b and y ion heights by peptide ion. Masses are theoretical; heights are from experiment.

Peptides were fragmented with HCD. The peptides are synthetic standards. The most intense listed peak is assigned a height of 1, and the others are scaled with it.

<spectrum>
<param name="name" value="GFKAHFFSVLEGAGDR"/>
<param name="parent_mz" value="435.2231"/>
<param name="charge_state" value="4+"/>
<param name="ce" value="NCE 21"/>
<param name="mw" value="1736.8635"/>
<peak_list>
<Peak mz="174.087" intensity="0.02" assignment="y(3)²⁺"/>
<Peak mz="175.119" intensity="0.10" assignment="y(1)"/>
<Peak mz="205.097" intensity="0.04" assignment="b(2)"/>
<Peak mz="209.606" intensity="0.12" assignment="y(4)²⁺"/>
<Peak mz="238.117" intensity="0.14" assignment="y(5)²⁺"/>
<Peak mz="290.146" intensity="0.07" assignment="y(2)"/>
<Peak mz="302.638" intensity="0.02" assignment="y(6)²⁺"/>
<Peak mz="347.167" intensity="0.90" assignment="y(3)"/>
<Peak mz="418.204" intensity="0.26" assignment="y(4)"/>
<Peak mz="421.889" intensity="0.03" assignment="b(11)³⁺"/>
<Peak mz="440.896" intensity="0.02" assignment="b(12)³⁺"/>
<Peak mz="461.732" intensity="0.15" assignment="b(8)²⁺"/>
<Peak mz="475.226" intensity="1.00" assignment="y(5)"/>
<Peak mz="511.266" intensity="0.92" assignment="b(9)²⁺"/>
<Peak mz="541.288" intensity="0.03" assignment="b(5)"/>
<Peak mz="567.808" intensity="0.73" assignment="b(10)²⁺"/>
<Peak mz="604.269" intensity="0.32" assignment="y(6)"/>
<Peak mz="632.330" intensity="0.14" assignment="b(11)²⁺"/>
<Peak mz="660.840" intensity="0.28" assignment="b(12)²⁺"/>
<Peak mz="688.357" intensity="0.02" assignment="b(6)"/>
<Peak mz="835.425" intensity="0.03" assignment="b(7)"/>
<Peak mz="922.457" intensity="0.04" assignment="b(8)"/>
<Peak mz="1021.525" intensity="0.09" assignment="b(9)"/>
</peak_list>
</spectrum>

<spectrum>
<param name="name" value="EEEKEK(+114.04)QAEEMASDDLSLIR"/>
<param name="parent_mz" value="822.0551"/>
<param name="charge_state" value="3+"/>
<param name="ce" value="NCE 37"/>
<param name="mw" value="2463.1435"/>
<peak_list>
<Peak mz="175.119" intensity="0.31" assignment="y(1)"/>
<Peak mz="259.092" intensity="0.25" assignment="b(2)"/>
<Peak mz="288.203" intensity="0.06" assignment="y(2)"/>
<Peak mz="401.287" intensity="0.07" assignment="y(3)"/>
<Peak mz="488.319" intensity="0.22" assignment="y(4)"/>
<Peak mz="508.238" intensity="0.03" assignment="b(7)²⁺"/>
<Peak mz="516.230" intensity="0.03" assignment="b(4)"/>
<Peak mz="601.403" intensity="0.66" assignment="y(5)"/>
<Peak mz="645.273" intensity="0.11" assignment="b(5)"/>
<Peak mz="716.430" intensity="0.40" assignment="y(6)"/>
<Peak mz="831.457" intensity="0.30" assignment="y(7)"/>
<Peak mz="887.411" intensity="0.08" assignment="b(6)"/>
<Peak mz="918.489" intensity="1.00" assignment="y(8)"/>
<Peak mz="989.526" intensity="0.94" assignment="y(9)"/>
<Peak mz="1086.506" intensity="0.06" assignment="b(8)"/>
<Peak mz="1103.536" intensity="0.04" assignment="y(18)²⁺"/>
<Peak mz="1120.567" intensity="0.45" assignment="y(10)"/>
<Peak mz="1249.609" intensity="0.19" assignment="y(11)"/>
<Peak mz="1378.652" intensity="0.10" assignment="y(12)"/>
<Peak mz="1449.689" intensity="0.05" assignment="y(13)"/>
</peak_list>
</spectrum>

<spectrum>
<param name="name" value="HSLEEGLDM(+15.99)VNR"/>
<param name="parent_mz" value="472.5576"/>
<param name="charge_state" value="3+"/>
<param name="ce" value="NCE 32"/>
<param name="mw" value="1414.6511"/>
<peak_list>
<Peak mz="175.119" intensity="0.30" assignment="y(1)"/>
<Peak mz="225.098" intensity="0.40" assignment="b(2)"/>
<Peak mz="268.136" intensity="0.05" assignment="y(4)²⁺"/>
<Peak mz="289.162" intensity="0.40" assignment="y(2)"/>
<Peak mz="298.637" intensity="0.09" assignment="b(5)²⁺"/>
<Peak mz="325.650" intensity="0.07" assignment="y(5)²⁺"/>
<Peak mz="327.148" intensity="0.02" assignment="b(6)²⁺"/>
<Peak mz="338.182" intensity="0.21" assignment="b(3)"/>
<Peak mz="382.192" intensity="0.02" assignment="y(6)²⁺"/>
<Peak mz="388.230" intensity="0.63" assignment="y(3)"/>
<Peak mz="467.225" intensity="0.54" assignment="b(4)"/>
<Peak mz="535.266" intensity="0.36" assignment="y(4)"/>
<Peak mz="596.267" intensity="0.19" assignment="b(5)"/>
<Peak mz="650.293" intensity="0.90" assignment="y(5)"/>
<Peak mz="653.289" intensity="1.00" assignment="b(6)"/>
<Peak mz="763.377" intensity="0.04" assignment="y(6)"/>
<Peak mz="766.373" intensity="0.10" assignment="b(7)"/>
<Peak mz="820.398" intensity="0.05" assignment="y(7)"/>
<Peak mz="881.400" intensity="0.18" assignment="b(8)"/>
<Peak mz="1028.435" intensity="0.02" assignment="b(9)"/>
</peak_list>
</spectrum>

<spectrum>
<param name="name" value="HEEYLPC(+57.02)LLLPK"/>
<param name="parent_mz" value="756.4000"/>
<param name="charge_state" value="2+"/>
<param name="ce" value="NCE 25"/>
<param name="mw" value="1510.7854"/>
<peak_list>
<Peak mz="244.166" intensity="1.00" assignment="y(2)"/>
<Peak mz="267.109" intensity="0.60" assignment="b(2)"/>
<Peak mz="357.250" intensity="0.20" assignment="y(3)"/>
<Peak mz="396.151" intensity="0.20" assignment="b(3)"/>
<Peak mz="521.737" intensity="0.20" assignment="b(8)²⁺"/>
<Peak mz="559.215" intensity="0.20" assignment="b(4)"/>
<Peak mz="578.279" intensity="0.20" assignment="b(9)²⁺"/>
<Peak mz="672.299" intensity="0.50" assignment="b(5)"/>
<Peak mz="840.501" intensity="0.60" assignment="y(7)"/>
<Peak mz="953.585" intensity="0.20" assignment="y(8)"/>
<Peak mz="1042.466" intensity="0.20" assignment="b(8)"/>
<Peak mz="1116.649" intensity="0.20" assignment="y(9)"/>
<Peak mz="1155.550" intensity="0.30" assignment="b(9)"/>
<Peak mz="1245.691" intensity="0.60" assignment="y(10)"/>
<Peak mz="1268.634" intensity="0.80" assignment="b(10)"/>
<Peak mz="1374.734" intensity="0.30" assignment="y(11)"/>
</peak_list>
</spectrum>

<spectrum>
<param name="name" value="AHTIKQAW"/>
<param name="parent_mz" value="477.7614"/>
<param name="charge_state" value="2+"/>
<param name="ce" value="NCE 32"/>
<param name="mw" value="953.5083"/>
<peak_list>
<Peak mz="205.097" intensity="0.52" assignment="y(1)"/>
<Peak mz="209.103" intensity="1.00" assignment="b(2)"/>
<Peak mz="276.134" intensity="0.15" assignment="y(2)"/>
<Peak mz="310.151" intensity="0.22" assignment="b(3)"/>
<Peak mz="340.198" intensity="0.11" assignment="b(6)²⁺"/>
<Peak mz="375.716" intensity="0.07" assignment="b(7)²⁺"/>
<Peak mz="404.193" intensity="0.07" assignment="y(3)"/>
<Peak mz="423.235" intensity="0.05" assignment="b(4)"/>
<Peak mz="442.243" intensity="0.15" assignment="y(7)²⁺"/>
<Peak mz="532.288" intensity="0.17" assignment="y(4)"/>
<Peak mz="551.330" intensity="0.04" assignment="b(5)"/>
<Peak mz="645.372" intensity="0.08" assignment="y(5)"/>
<Peak mz="679.389" intensity="0.09" assignment="b(6)"/>
<Peak mz="746.420" intensity="0.19" assignment="y(6)"/>
<Peak mz="750.426" intensity="0.12" assignment="b(7)"/>
</peak_list>
</spectrum>

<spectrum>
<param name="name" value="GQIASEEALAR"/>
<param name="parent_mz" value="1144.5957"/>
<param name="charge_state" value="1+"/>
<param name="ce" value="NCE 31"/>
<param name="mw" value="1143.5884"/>
<peak_list>
<Peak mz="175.119" intensity="0.92" assignment="y(1)"/>
<Peak mz="186.087" intensity="0.14" assignment="b(2)"/>
<Peak mz="246.156" intensity="0.10" assignment="y(2)"/>
<Peak mz="299.171" intensity="0.28" assignment="b(3)"/>
<Peak mz="370.208" intensity="0.16" assignment="b(4)"/>
<Peak mz="430.277" intensity="1.00" assignment="y(4)"/>
<Peak mz="559.320" intensity="0.71" assignment="y(5)"/>
<Peak mz="688.362" intensity="0.12" assignment="y(6)"/>
<Peak mz="715.326" intensity="0.20" assignment="b(7)"/>
<Peak mz="786.363" intensity="0.44" assignment="b(8)"/>
<Peak mz="846.432" intensity="0.15" assignment="y(8)"/>
<Peak mz="899.447" intensity="0.26" assignment="b(9)"/>
</peak_list>
</spectrum>

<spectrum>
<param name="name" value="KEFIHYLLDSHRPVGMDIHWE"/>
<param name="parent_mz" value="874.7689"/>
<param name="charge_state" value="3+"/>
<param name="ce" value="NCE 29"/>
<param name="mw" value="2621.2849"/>
<peak_list>
<Peak mz="148.060" intensity="0.12" assignment="y(1)"/>
<Peak mz="258.145" intensity="0.21" assignment="b(2)"/>
<Peak mz="334.140" intensity="0.75" assignment="y(2)"/>
<Peak mz="405.213" intensity="0.21" assignment="b(3)"/>
<Peak mz="471.199" intensity="0.54" assignment="y(3)"/>
<Peak mz="518.297" intensity="0.29" assignment="b(4)"/>
<Peak mz="584.283" intensity="0.42" assignment="y(4)"/>
<Peak mz="655.356" intensity="0.33" assignment="b(5)"/>
<Peak mz="732.346" intensity="0.29" assignment="y(12)²⁺"/>
<Peak mz="770.407" intensity="0.12" assignment="b(12)²⁺"/>
<Peak mz="789.860" intensity="0.08" assignment="y(13)²⁺"/>
<Peak mz="818.420" intensity="0.46" assignment="b(6)"/>
<Peak mz="846.402" intensity="0.08" assignment="y(14)²⁺"/>
<Peak mz="902.944" intensity="0.17" assignment="y(15)²⁺"/>
<Peak mz="931.504" intensity="0.08" assignment="b(7)"/>
<Peak mz="962.499" intensity="0.04" assignment="b(16)²⁺"/>
<Peak mz="984.475" intensity="0.21" assignment="y(16)²⁺"/>
<Peak mz="1020.012" intensity="1.00" assignment="b(17)²⁺"/>
<Peak mz="1053.005" intensity="0.21" assignment="y(17)²⁺"/>
<Peak mz="1076.554" intensity="0.58" assignment="b(18)²⁺"/>
<Peak mz="1083.493" intensity="0.08" assignment="y(9)"/>
<Peak mz="1109.547" intensity="0.17" assignment="y(18)²⁺"/>
<Peak mz="1145.083" intensity="0.21" assignment="b(19)²⁺"/>
<Peak mz="1159.615" intensity="0.17" assignment="b(9)"/>
<Peak mz="1183.081" intensity="0.04" assignment="y(19)²⁺"/>
</peak_list>
</spectrum>

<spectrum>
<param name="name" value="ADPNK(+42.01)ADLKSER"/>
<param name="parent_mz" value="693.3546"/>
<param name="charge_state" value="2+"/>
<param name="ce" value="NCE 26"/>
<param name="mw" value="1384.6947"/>
<peak_list>
<Peak mz="175.119" intensity="0.01" assignment="y(1)"/>
<Peak mz="391.194" intensity="0.03" assignment="y(3)"/>
<Peak mz="551.796" intensity="0.02" assignment="y(9)²⁺"/>
<Peak mz="568.273" intensity="0.03" assignment="b(5)"/>
<Peak mz="600.323" intensity="1.00" assignment="y(10)²⁺"/>
<Peak mz="632.373" intensity="0.03" assignment="y(5)"/>
<Peak mz="639.310" intensity="0.01" assignment="b(6)"/>
<Peak mz="657.836" intensity="0.03" assignment="y(11)²⁺"/>
<Peak mz="747.400" intensity="0.04" assignment="y(6)"/>
<Peak mz="818.437" intensity="0.06" assignment="y(7)"/>
<Peak mz="988.542" intensity="0.02" assignment="y(8)"/>
<Peak mz="1102.585" intensity="0.02" assignment="y(9)"/>
<Peak mz="1199.638" intensity="0.02" assignment="y(10)"/>
</peak_list>
</spectrum>

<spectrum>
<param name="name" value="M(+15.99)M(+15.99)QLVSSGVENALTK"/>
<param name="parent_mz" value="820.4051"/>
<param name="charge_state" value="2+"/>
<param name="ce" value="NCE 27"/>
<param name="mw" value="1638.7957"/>
<peak_list>
<Peak mz="147.113" intensity="0.03" assignment="y(1)"/>
<Peak mz="248.160" intensity="0.12" assignment="y(2)"/>
<Peak mz="295.078" intensity="0.35" assignment="b(2)"/>
<Peak mz="361.245" intensity="0.06" assignment="y(3)"/>
<Peak mz="423.137" intensity="0.29" assignment="b(3)"/>
<Peak mz="432.282" intensity="0.04" assignment="y(4)"/>
<Peak mz="536.221" intensity="0.53" assignment="b(4)"/>
<Peak mz="546.325" intensity="0.07" assignment="y(5)"/>
<Peak mz="635.289" intensity="0.42" assignment="b(5)"/>
<Peak mz="675.367" intensity="0.10" assignment="y(6)"/>
<Peak mz="722.321" intensity="0.06" assignment="b(6)"/>
<Peak mz="746.887" intensity="0.02" assignment="y(14)²⁺"/>
<Peak mz="774.436" intensity="0.03" assignment="y(7)"/>
<Peak mz="809.353" intensity="0.02" assignment="b(7)"/>
<Peak mz="831.457" intensity="0.19" assignment="y(8)"/>
<Peak mz="918.489" intensity="0.23" assignment="y(9)"/>
<Peak mz="965.443" intensity="0.02" assignment="b(9)"/>
<Peak mz="1005.521" intensity="1.00" assignment="y(10)"/>
<Peak mz="1094.486" intensity="0.02" assignment="b(10)"/>
<Peak mz="1104.589" intensity="0.53" assignment="y(11)"/>
<Peak mz="1217.674" intensity="0.21" assignment="y(12)"/>
<Peak mz="1279.566" intensity="0.03" assignment="b(12)"/>
<Peak mz="1345.732" intensity="0.16" assignment="y(13)"/>
<Peak mz="1392.650" intensity="0.02" assignment="b(13)"/>
</peak_list>
</spectrum>

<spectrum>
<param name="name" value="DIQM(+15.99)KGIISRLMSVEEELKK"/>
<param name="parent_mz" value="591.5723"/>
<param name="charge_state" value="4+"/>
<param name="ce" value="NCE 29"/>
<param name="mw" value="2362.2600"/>
<peak_list>
<Peak mz="147.113" intensity="0.50" assignment="y(1)"/>
<Peak mz="229.118" intensity="0.67" assignment="b(2)"/>
<Peak mz="275.208" intensity="0.17" assignment="y(2)"/>
<Peak mz="323.692" intensity="0.17" assignment="y(5)²⁺"/>
<Peak mz="357.177" intensity="0.17" assignment="b(3)"/>
<Peak mz="388.213" intensity="0.25" assignment="y(6)²⁺"/>
<Peak mz="388.292" intensity="0.17" assignment="y(3)"/>
<Peak mz="437.748" intensity="0.08" assignment="y(7)²⁺"/>
<Peak mz="497.267" intensity="0.08" assignment="b(13)³⁺"/>
<Peak mz="517.334" intensity="0.33" assignment="y(4)"/>
<Peak mz="530.290" intensity="0.33" assignment="b(14)³⁺"/>
<Peak mz="558.987" intensity="0.08" assignment="y(14)³⁺"/>
<Peak mz="577.994" intensity="0.08" assignment="y(15)³⁺"/>
<Peak mz="636.361" intensity="0.17" assignment="b(11)²⁺"/>
<Peak mz="646.377" intensity="0.58" assignment="y(5)"/>
<Peak mz="669.704" intensity="0.58" assignment="y(17)³⁺"/>
<Peak mz="701.881" intensity="0.17" assignment="b(12)²⁺"/>
<Peak mz="712.390" intensity="1.00" assignment="y(18)³⁺"/>
<Peak mz="724.893" intensity="0.33" assignment="y(12)²⁺"/>
<Peak mz="745.397" intensity="0.83" assignment="b(13)²⁺"/>
<Peak mz="775.420" intensity="0.50" assignment="y(6)"/>
<Peak mz="781.435" intensity="0.92" assignment="y(13)²⁺"/>
<Peak mz="794.931" intensity="0.42" assignment="b(14)²⁺"/>
<Peak mz="837.977" intensity="0.17" assignment="y(14)²⁺"/>
<Peak mz="866.487" intensity="0.25" assignment="y(15)²⁺"/>
</peak_list>
</spectrum>

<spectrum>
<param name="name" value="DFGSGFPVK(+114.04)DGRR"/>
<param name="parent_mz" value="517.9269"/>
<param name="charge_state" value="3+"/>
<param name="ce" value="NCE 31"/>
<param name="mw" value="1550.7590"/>
<peak_list>
<Peak mz="175.119" intensity="0.01" assignment="y(1)"/>
<Peak mz="263.103" intensity="0.06" assignment="b(2)"/>
<Peak mz="320.124" intensity="0.02" assignment="b(3)"/>
<Peak mz="388.242" intensity="0.02" assignment="y(3)"/>
<Peak mz="471.267" intensity="0.09" assignment="y(7)²⁺"/>
<Peak mz="544.802" intensity="0.03" assignment="y(8)²⁺"/>
<Peak mz="573.312" intensity="0.13" assignment="y(9)²⁺"/>
<Peak mz="616.828" intensity="0.15" assignment="y(10)²⁺"/>
<Peak mz="645.339" intensity="1.00" assignment="y(11)²⁺"/>
</peak_list>
</spectrum>

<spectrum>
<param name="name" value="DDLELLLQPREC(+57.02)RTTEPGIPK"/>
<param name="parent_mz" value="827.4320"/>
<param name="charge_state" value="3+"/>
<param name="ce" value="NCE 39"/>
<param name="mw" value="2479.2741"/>
<peak_list>
<Peak mz="147.113" intensity="0.50" assignment="y(1)"/>
<Peak mz="231.061" intensity="0.21" assignment="b(2)"/>
<Peak mz="244.166" intensity="1.00" assignment="y(2)"/>
<Peak mz="344.145" intensity="0.20" assignment="b(3)"/>
<Peak mz="473.188" intensity="0.23" assignment="b(4)"/>
<Peak mz="511.324" intensity="0.06" assignment="y(5)"/>
<Peak mz="586.272" intensity="0.12" assignment="b(5)"/>
<Peak mz="699.356" intensity="0.08" assignment="b(6)"/>
<Peak mz="770.899" intensity="0.04" assignment="y(13)²⁺"/>
<Peak mz="812.440" intensity="0.06" assignment="b(7)"/>
<Peak mz="819.917" intensity="0.02" assignment="b(13)²⁺"/>
<Peak mz="891.470" intensity="0.06" assignment="y(15)²⁺"/>
<Peak mz="948.012" intensity="0.10" assignment="y(16)²⁺"/>
<Peak mz="985.486" intensity="0.08" assignment="b(16)²⁺"/>
<Peak mz="1004.554" intensity="0.10" assignment="y(17)²⁺"/>
<Peak mz="1062.523" intensity="0.21" assignment="b(18)²⁺"/>
<Peak mz="1069.075" intensity="0.04" assignment="y(18)²⁺"/>
<Peak mz="1125.617" intensity="0.05" assignment="y(19)²⁺"/>
</peak_list>
</spectrum>

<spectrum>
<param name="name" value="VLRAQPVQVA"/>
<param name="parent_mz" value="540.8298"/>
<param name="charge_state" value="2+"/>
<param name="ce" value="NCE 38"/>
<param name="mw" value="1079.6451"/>
<peak_list>
<Peak mz="189.123" intensity="0.32" assignment="y(2)"/>
<Peak mz="213.160" intensity="0.03" assignment="b(2)"/>
<Peak mz="284.682" intensity="0.21" assignment="b(5)²⁺"/>
<Peak mz="317.182" intensity="0.05" assignment="y(3)"/>
<Peak mz="333.208" intensity="0.53" assignment="b(6)²⁺"/>
<Peak mz="382.742" intensity="0.14" assignment="b(7)²⁺"/>
<Peak mz="440.298" intensity="0.07" assignment="b(4)"/>
<Peak mz="446.772" intensity="0.07" assignment="b(8)²⁺"/>
<Peak mz="496.306" intensity="0.02" assignment="b(9)²⁺"/>
<Peak mz="513.303" intensity="0.02" assignment="y(5)"/>
<Peak mz="568.357" intensity="1.00" assignment="b(5)"/>
<Peak mz="665.409" intensity="0.05" assignment="b(6)"/>
<Peak mz="764.478" intensity="0.51" assignment="b(7)"/>
<Peak mz="868.500" intensity="0.02" assignment="y(8)"/>
<Peak mz="892.536" intensity="0.57" assignment="b(8)"/>
</peak_list>
</spectrum>